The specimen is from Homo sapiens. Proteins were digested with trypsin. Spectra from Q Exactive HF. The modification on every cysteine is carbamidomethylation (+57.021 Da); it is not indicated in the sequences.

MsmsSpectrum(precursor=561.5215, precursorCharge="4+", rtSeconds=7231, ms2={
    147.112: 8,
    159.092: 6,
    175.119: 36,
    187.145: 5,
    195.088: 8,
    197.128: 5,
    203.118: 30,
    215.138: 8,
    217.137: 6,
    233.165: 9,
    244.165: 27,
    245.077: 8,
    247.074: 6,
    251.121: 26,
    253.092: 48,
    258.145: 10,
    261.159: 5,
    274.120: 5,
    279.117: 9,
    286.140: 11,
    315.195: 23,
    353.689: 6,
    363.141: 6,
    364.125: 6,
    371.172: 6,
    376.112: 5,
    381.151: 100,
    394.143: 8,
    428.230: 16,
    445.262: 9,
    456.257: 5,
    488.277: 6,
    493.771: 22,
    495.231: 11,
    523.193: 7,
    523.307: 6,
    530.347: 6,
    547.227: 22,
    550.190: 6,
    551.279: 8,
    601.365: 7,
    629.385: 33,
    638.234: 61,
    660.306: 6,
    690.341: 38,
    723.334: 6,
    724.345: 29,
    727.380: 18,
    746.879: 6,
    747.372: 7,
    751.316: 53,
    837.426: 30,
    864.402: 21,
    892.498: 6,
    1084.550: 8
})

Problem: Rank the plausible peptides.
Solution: DHQPCIIFMDEIDAIGGRR (prob. 0.99)

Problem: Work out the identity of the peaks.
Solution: 175.12 y(1), 233.17 int. IF-CO, 245.08 int. DE, 247.07 int. MD, 251.12 int. FM-CO, 253.09 b(2), 261.16 int. IF, 274.12 int. CI, 279.12 int. FM, 315.20 y(6)++, 363.14 b(3)-H2O, 364.13 b(3)-NH3, 371.17 int. PCI, 381.15 b(3), 394.14 int. FMD, 445.26 y(4), 493.77 y(9)++, 629.39 y(6), 638.23 b(5), 690.34 y(12)++, 727.38 y(7)-NH3, 746.88 y(13)++, 751.32 b(6), 864.40 b(7)

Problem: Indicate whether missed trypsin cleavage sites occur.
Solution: The sequence shows 1: after R18.